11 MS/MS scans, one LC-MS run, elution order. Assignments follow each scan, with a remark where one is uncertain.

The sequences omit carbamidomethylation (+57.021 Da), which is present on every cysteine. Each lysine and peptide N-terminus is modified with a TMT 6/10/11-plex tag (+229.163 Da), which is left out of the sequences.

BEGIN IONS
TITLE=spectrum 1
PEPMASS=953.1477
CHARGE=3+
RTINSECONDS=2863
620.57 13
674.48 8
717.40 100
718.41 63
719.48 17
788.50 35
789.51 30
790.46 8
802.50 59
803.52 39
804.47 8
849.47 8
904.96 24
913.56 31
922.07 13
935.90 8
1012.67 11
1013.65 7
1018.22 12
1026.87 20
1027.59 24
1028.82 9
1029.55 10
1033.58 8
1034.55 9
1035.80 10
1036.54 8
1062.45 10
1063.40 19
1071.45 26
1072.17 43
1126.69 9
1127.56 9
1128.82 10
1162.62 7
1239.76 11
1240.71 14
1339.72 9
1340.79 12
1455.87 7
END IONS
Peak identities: b11(2+) or y5 620.57, b6 674.48, y6 717.40, y7 788.50, b7 802.50, b7+i 803.52, b9 1012.67, b9+i 1013.65, b19-H2O(2+) 1026.87, y10 1033.58, b19(2+) 1035.80, b20(2+) 1071.45, b10 1126.69, b11 1239.76
Proposed sequence: GGTSAAQPLNLSQNQQSSAAPTSQER
Confidence in the match: very likely, 90%
Next best: none
PTMs: only the fixed ones; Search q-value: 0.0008; Organism: Homo sapiens

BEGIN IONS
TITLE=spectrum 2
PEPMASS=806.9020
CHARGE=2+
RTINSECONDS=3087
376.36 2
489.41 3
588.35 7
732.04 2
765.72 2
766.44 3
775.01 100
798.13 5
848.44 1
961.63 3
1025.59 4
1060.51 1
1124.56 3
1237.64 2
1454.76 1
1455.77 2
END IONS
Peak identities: y1 376.36, y2 489.41, b3 588.35, prec-H2O(2+) 798.13, b5 848.44, y6 1025.59, b7 1124.56
Proposed sequence: ENDMEM[Oxidation]EIK
Confidence in the match: near certain, 98%
Next best: none
PTMs: oxidation on M6; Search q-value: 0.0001; Organism: Homo sapiens

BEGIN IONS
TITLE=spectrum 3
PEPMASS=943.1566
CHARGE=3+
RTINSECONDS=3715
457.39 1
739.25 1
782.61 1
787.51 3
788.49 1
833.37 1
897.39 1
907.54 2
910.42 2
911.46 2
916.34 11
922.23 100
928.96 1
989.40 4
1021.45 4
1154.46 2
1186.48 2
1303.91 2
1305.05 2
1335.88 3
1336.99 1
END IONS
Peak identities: b2 457.39, b5 787.51, b5+i 788.49, b6-H2O 916.34, y16(2+) 1021.45
Proposed sequence: NISQDM[Oxidation]TQTSGTNLTSEELRK
Confidence in the match: very likely, 90%
Next best: none
PTMs: oxidation on M6; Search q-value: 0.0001; Organism: Homo sapiens

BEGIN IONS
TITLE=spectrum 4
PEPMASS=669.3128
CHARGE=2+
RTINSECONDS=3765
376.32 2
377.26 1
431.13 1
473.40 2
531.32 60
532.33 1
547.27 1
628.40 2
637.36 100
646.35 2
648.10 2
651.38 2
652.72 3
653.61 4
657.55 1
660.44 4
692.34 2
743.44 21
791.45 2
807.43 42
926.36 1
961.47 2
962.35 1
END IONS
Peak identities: y5 531.32, y5+i 532.33, prec-H2O(2+) 660.44, b4 807.43
Proposed sequence: M[Oxidation]WEDPMGAR
Confidence in the match: very likely, 90%
Next best: none
PTMs: oxidation on M1; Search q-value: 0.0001; Organism: Homo sapiens

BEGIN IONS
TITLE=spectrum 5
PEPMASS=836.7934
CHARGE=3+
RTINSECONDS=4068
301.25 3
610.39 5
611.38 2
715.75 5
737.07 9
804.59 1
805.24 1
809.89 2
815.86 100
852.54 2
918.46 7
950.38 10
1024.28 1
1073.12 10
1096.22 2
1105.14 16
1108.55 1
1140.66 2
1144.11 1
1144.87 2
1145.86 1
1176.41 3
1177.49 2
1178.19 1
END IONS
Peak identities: b1 301.25, b4 610.39, b4+i 611.38, y21(3+) 737.07, y18(2+) 950.38
Proposed sequence: APPDGM[Oxidation]SGPRPVVLSGPSGAGK
Confidence in the match: toss-up, 60%
Next best: none

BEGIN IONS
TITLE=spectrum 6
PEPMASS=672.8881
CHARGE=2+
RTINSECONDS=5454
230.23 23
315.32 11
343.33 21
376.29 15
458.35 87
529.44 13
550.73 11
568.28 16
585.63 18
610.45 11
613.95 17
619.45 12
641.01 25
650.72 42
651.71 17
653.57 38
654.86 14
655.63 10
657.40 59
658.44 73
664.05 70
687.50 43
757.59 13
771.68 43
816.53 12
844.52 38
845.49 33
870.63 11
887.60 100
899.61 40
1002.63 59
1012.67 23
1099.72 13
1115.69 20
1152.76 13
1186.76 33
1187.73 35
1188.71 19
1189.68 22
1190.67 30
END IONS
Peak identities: a1 315.32, b1 343.33, b2 458.35, b3 529.44, b4 658.44, prec-H2O(2+) 664.05, y6 687.50, y7 816.53, y8-NH3 870.63, y8 887.60, b6 899.61, y9 1002.63, b7 1012.67, b8 1099.72, b9-H2O 1152.76
Proposed sequence: LDAELQLSAR
Confidence in the match: near certain, 99%
Next best: none
PTMs: only the fixed ones; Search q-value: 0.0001; Organism: Homo sapiens

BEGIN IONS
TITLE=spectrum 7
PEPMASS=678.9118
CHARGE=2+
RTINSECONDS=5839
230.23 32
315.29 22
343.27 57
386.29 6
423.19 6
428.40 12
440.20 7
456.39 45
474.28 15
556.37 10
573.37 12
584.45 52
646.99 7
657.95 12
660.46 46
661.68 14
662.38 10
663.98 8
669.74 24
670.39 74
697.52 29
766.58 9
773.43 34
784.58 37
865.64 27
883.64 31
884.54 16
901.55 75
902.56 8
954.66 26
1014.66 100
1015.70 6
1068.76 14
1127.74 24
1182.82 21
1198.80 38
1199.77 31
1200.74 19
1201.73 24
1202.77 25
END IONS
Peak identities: a1 315.29, b1 343.27, y3-NH3 386.29, a2 428.40, b2 456.39, y4 474.28, a3 or y5-NH3 556.37, y5 573.37, b3 584.45, y6 660.46, prec-H2O(2+) 670.39, b4 697.52, b5-H2O 766.58, y7 773.43, b5 784.58, b6-H2O 865.64, b6 883.64, y8 901.55, y8+i 902.56, b7 954.66, y9 1014.66, y9+i 1015.70, b8 1068.76, b9 1182.82
Proposed sequence: LIQLSVANNR
Confidence in the match: near certain, 99%
Next best: none
PTMs: only the fixed ones; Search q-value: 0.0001; Organism: Homo sapiens

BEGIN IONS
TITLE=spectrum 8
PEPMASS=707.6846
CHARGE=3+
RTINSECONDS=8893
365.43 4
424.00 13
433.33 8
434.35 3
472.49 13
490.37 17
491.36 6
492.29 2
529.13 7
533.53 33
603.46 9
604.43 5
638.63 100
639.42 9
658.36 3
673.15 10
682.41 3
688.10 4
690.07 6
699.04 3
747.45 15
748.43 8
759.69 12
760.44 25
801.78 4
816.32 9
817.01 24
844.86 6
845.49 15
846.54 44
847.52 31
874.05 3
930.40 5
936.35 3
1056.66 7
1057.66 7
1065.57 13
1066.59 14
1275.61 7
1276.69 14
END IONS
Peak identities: b6(2+) 424.00, b7(2+) 472.49, y4 490.37, y4+i 491.36, b8(2+) 529.13, y9(2+) 533.53, y11(2+) 638.63, b4-H2O 658.36, y12(2+) 688.10, b5 747.45, b5+i 748.43, b13(2+) 816.32, b6 846.54, b6+i 847.52, b14(2+) 874.05, b8 1056.66, y9 1065.57, y11 1275.61
Proposed sequence: FDPSAVPLPDTDM[Oxidation]DSLR
Confidence in the match: very likely, 90%
Next best: none
PTMs: oxidation on M13; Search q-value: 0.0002; Organism: Homo sapiens

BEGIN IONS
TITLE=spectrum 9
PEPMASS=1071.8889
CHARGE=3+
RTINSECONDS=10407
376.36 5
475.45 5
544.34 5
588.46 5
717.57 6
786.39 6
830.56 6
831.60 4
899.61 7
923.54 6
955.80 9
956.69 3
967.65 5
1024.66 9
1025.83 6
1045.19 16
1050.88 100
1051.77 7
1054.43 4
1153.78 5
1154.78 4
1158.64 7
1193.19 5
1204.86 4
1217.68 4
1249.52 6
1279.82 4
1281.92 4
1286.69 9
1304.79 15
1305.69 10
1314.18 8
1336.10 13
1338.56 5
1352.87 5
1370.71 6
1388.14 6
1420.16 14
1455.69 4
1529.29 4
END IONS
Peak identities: y1 376.36, y2 475.45, b4 544.34, y3 588.46, y4 717.57, b6 786.39, y5 830.56, b7 899.61, y15(2+) 955.80, y6 967.65, y7 1024.66, y7+i 1025.83, y8 1153.78, y8+i 1154.78, y9 1281.92, b11-H2O 1286.69, b23-H2O(2+) or b11 1304.79, y22(2+) 1336.10, y10 1352.87
Proposed sequence: AGADIELGCSTPLM[Oxidation]EAAQEGHLELVK
Confidence in the match: toss-up, 60%
Next best: AGADIELGCSTPLMEASQEGHLELVK - toss-up, 40%

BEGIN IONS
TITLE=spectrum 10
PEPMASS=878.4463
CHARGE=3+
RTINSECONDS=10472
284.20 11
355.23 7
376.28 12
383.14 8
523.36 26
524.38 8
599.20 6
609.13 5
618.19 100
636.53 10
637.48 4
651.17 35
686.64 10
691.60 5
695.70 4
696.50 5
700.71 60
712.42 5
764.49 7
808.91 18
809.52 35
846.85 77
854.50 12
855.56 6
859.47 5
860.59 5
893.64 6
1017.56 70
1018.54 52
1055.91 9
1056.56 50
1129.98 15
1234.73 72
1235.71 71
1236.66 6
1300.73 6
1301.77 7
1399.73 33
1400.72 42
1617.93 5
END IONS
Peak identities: y1 376.28, y4(2+) 383.14, y2 523.36, y2+i 524.38, y8(2+) 618.19, y3 636.53, y3+i 637.48, b9(2+) 651.17, b10(2+) 700.71, y4 764.49, y12(2+) 808.91, b5 854.50, b5+i 855.56, y5 893.64, b6 1017.56, b6+i 1018.54, b16(2+) 1055.91, b17(2+) 1129.98, y8 1234.73, y8+i 1235.71, b9 1300.73, b10 1399.73
Proposed sequence: NSLM[Oxidation]YYPEGVPDEEQLFK
Confidence in the match: near certain, 99%
Next best: none
PTMs: oxidation on M4; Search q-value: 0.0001; Organism: Homo sapiens

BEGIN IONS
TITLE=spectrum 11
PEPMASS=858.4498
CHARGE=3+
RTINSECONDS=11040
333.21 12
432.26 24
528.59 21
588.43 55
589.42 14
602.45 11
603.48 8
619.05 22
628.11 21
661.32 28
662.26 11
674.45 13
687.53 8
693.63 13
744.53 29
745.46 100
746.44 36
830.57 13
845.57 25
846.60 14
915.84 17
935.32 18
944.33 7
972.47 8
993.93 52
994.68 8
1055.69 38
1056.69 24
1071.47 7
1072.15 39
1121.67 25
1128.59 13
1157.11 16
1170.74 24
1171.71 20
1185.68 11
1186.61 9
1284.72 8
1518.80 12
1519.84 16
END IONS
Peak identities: y3 333.21, y4 432.26, y11(2+) 528.59, y6 588.43, y6+i 589.42, b4 674.45, y7 687.53, b11-H2O(2+) 693.63, y8 744.53, b5 or y15(2+) 745.46, a6 830.57, y9 845.57, y9+i 846.60, b15(2+) 915.84, b16-H2O(2+) 935.32, b16(2+) 944.33, b17(2+) 993.93, y11 1055.69, b19(2+) 1071.47, y12 1170.74, y12+i 1171.71, b9 1185.68, b9+i 1186.61, y13-NH3 1284.72, b12 1518.80
Proposed sequence: DLSEALPETSMDPITGVGVVASR
Confidence in the match: near certain, 99%
Next best: none
PTMs: only the fixed ones; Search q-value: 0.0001; Organism: Homo sapiens

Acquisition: Sample origin: Homo sapiens. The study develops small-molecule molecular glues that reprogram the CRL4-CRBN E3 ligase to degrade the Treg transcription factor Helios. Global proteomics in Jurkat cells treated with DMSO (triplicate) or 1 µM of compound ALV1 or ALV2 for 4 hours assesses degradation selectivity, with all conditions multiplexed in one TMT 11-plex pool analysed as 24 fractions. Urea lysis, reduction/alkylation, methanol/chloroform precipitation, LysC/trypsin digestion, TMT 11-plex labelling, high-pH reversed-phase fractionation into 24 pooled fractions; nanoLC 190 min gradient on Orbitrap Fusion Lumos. Sample details: run type: fraction series; strain: Jurkat; material: cells; health: T-cell acute lymphoblastic leukemia cell line; time: 4 hours; tmt channels: vehicle (DMSO) x3, ALV1 1 µM, ALV2 1 µM; fraction: 14. The proteins underwent trypsin digestion. Fragmentation by CID; spectra measured on Orbitrap Fusion Lumos. Low-resolution MS/MS; allow 0.5 m/z on fragment masses.